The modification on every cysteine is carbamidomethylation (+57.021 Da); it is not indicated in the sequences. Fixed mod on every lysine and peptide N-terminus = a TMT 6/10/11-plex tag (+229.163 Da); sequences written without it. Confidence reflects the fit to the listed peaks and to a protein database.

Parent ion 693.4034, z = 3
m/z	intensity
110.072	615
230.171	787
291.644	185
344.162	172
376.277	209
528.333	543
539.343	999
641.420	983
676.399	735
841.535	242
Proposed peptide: GIQIVTSPYTIHYK (prob. 90%)
PTMs: only the fixed ones
Monoisotopic mass: 2077.1978 Da
Precursor error: -4.5 ppm
Bond coverage: 6 of 13
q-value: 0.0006
Peak labels: 539.343 is y2; 641.420 is b4; 230.171 is cleaved tag; 676.399 is y3; 110.072 is imm(H); 528.333 is b3; 841.535 is b6; 376.277 is y1

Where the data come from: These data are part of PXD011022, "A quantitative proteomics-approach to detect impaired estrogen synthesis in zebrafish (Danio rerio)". The biological material was derived from Danio rerio. Sample conditions: material: liver; time: 21 days exposure. Proteins were proteolysed with trypsin. Instrument = Q Exactive.